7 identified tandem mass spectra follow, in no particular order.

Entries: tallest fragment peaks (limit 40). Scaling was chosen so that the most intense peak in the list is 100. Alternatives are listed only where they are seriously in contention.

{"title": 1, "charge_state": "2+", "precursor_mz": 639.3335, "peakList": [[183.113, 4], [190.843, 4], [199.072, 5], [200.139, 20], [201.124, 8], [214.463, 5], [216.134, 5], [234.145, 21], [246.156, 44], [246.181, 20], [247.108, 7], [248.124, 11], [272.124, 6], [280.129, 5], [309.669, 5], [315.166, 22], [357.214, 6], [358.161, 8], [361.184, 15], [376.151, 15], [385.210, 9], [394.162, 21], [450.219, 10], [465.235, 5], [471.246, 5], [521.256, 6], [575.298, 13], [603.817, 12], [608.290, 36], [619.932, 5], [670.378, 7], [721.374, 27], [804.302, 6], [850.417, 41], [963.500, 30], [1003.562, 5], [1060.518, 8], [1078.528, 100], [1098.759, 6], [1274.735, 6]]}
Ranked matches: {"AKDIEISASESK": "high"}
Matched intensity: 64%
Backbone bonds with an ion: 9 of 11
From protein: Exosome complex component RRP45 (RRP45, Q05636)
Residues whose order the peaks leave open: S9-E10, S11-K12
Assigned peaks: 183.11 = b2-NH3 | 200.14 = b2 | 201.12 = internal IS | 216.13 = y2-H2O | 234.15 = y2 | 315.17 = b3 | 357.21 = internal KDI | 358.16 = internal DIE | 450.22 = y4 | 471.25 = internal DIEI | 521.26 = y5 | 603.82 = y11^2+ | 608.29 = y6 | 670.38 = b6 | 721.37 = y7 | 850.42 = y8 | 963.50 = y9 | 1060.52 = y10-H2O | 1078.53 = y10

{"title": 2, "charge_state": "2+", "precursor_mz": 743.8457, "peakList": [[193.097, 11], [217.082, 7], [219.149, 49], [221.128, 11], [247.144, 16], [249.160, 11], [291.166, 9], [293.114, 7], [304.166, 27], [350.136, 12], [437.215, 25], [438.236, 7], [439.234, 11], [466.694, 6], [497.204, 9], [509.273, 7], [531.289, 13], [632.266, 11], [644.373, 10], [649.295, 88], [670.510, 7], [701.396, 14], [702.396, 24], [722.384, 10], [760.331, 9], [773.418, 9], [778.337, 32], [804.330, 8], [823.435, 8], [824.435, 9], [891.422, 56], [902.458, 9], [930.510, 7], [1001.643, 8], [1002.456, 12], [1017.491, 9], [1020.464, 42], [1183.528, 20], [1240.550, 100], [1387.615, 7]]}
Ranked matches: {"VFGYEIEPDFDR": "high"}
Matched intensity: 70%
Backbone bonds with an ion: 8 of 11
From protein: Protein SVP26 (SVP26, P38869)
Residues whose order the peaks leave open: P8-D9, F10-R12
Assigned peaks: 219.15 = a2 | 247.14 = b2 | 293.11 = internal YE | 304.17 = b3 | 350.14 = internal GYE | 437.22 = y3 | 497.20 = internal FGYE | 632.27 = y5-NH3 | 649.30 = y5 | 760.33 = y6-H2O | 778.34 = y6 | 891.42 = y7 | 1002.46 = y8-H2O | 1020.46 = y8 | 1183.53 = y9 | 1240.55 = y10 | 1387.62 = y11

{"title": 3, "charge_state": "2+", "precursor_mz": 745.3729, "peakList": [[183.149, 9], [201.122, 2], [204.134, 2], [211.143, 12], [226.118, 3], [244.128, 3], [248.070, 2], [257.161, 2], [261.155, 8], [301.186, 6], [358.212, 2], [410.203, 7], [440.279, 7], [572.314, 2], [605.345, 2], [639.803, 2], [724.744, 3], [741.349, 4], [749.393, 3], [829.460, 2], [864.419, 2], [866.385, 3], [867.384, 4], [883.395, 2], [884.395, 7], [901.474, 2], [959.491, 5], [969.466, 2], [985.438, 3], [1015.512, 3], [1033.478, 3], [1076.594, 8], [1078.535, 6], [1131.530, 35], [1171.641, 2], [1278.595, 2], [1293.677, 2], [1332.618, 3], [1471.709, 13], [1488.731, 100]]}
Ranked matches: {"RGPSVEDVEQAFR": "fairly high"}
Matched intensity: 4%
Backbone bonds with an ion: 3 of 12
From protein: Midasin (MDN1, Q12019)
Residues whose order the peaks leave open: R1-E6, V8-E9, Q10-R13
Assigned peaks: 741.35 = b7 | 749.39 = y6 | 864.42 = y7 | 969.47 = b9

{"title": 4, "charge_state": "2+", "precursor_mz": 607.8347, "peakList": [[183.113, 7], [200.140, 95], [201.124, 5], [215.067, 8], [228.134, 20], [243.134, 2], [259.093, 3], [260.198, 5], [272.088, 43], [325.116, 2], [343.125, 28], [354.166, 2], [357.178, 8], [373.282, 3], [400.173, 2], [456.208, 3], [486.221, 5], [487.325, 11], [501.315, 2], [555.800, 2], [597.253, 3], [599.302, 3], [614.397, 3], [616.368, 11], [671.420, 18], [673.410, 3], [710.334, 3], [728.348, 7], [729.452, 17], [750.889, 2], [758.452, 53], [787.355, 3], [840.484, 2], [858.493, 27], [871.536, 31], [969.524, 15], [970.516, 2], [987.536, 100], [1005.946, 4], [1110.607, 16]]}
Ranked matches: {"NIEELENLLK": "high"}
Matched intensity: 59%
Backbone bonds with an ion: 7 of 9
From protein: Coatomer subunit epsilon (SEC28, P40509)
Residues whose order the peaks leave open: N1-I2, L9-K10
Assigned peaks: 200.14 = a2 | 228.13 = b2 | 243.13 = internal IE | 259.09 = internal EE | 260.20 = y2 | 357.18 = b3 | 373.28 = y3 | 486.22 = b4 | 487.33 = y4 | 599.30 = b5 | 616.37 = y5 | 710.33 = b6-H2O | 728.35 = b6 | 729.45 = y6 | 840.48 = y7-H2O | 858.49 = y7 | 969.52 = y8-H2O | 970.52 = y8-NH3 | 987.54 = y8

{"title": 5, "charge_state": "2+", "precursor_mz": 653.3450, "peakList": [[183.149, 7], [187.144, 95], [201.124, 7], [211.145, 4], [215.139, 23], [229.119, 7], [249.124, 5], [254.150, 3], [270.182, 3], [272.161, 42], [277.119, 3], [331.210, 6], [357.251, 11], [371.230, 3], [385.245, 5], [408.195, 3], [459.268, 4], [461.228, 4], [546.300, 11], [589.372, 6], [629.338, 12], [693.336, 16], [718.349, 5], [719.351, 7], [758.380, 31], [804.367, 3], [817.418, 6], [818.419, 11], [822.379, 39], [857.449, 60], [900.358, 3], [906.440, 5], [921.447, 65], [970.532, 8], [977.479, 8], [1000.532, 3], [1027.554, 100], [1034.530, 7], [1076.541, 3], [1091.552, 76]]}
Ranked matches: {"TIGIVEM[Oxidation]SQGVR": "high"}
Matched intensity: 89%
Backbone bonds with an ion: 8 of 11
From protein: Urea amidolyase (DUR1,2, P32528)
Residues whose order the peaks leave open: T1-I2, G10-R12
Assigned peaks: 187.14 = a2 | 201.12 = internal VE-CO | 215.14 = b2 | 229.12 = internal VE | 254.15 = b3-H2O | 270.18 = internal GIV | 272.16 = b3 | 331.21 = y3 | 357.25 = a4 | 385.25 = b4 | 459.27 = y4 | 461.23 = y8^2+ | 546.30 = y5 | 629.34 = y6-CH4SO | 693.34 = y6 | 758.38 = y7-CH4SO | 804.37 = y7-H2O | 822.38 = y7 | 857.45 = y8-CH4SO | 921.45 = y8 | 970.53 = y9-CH4SO | 1027.55 = y10-CH4SO | 1034.53 = y9 | 1091.55 = y10

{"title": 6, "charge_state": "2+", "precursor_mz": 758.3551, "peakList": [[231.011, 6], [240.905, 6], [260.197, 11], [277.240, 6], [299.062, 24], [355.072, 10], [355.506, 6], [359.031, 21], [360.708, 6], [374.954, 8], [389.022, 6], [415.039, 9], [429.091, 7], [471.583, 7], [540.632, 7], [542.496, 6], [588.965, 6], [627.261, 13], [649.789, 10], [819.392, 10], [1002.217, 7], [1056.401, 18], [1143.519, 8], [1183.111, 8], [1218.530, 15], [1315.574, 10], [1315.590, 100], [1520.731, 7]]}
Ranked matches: {"LSPGNNNSNNEDLK": "fairly high"}
Matched intensity: 43%
Backbone bonds with an ion: 4 of 13
From protein: Uncharacterized protein YKR078W (YKR078W, P36158)
Residues whose order the peaks leave open: L1-S2, G4-N7, S8-D12, L13-K14
Assigned peaks: 260.20 = y2 | 649.79 = y12-NH3^2+ | 819.39 = y7 | 1143.52 = y10-H2O | 1218.53 = y11 | 1315.59 = y12

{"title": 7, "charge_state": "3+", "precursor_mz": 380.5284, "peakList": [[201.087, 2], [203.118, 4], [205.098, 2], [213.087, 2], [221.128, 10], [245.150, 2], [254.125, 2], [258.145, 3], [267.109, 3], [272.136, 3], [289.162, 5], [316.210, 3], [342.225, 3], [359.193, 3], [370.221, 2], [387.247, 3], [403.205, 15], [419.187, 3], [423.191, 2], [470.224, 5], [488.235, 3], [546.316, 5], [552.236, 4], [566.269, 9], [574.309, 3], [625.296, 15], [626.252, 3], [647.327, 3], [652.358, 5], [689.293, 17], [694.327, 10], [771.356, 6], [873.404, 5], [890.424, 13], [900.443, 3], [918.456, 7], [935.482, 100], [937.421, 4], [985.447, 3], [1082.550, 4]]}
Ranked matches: {"GKRFPMEM[Oxidation]K": "fairly high"}
Matched intensity: 7%
Backbone bonds with an ion: 4 of 8
From protein: Large ribosomal subunit protein mL40 (MRPL28, P36527)
Residues whose order the peaks leave open: K2-R3, P5-M6, E7-K9
Assigned peaks: 245.15 = b4^2+ | 342.23 = b3 | 359.19 = b6^2+ | 423.19 = y3 | 488.24 = b8-H2O^2+ | 937.42 = y7-NH3 | 1082.55 = y8

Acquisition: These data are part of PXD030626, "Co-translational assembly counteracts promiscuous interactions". The sample originates from Saccharomyces cerevisiae. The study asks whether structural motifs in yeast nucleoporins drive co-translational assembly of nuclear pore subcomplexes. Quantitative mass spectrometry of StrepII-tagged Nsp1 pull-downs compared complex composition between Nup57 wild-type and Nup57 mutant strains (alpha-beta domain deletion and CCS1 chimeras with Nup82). Enzymatic digestion was performed using trypsin. The peptides were measured on Orbitrap Fusion Lumos. Note that fragments of known charge are reported as if singly charged.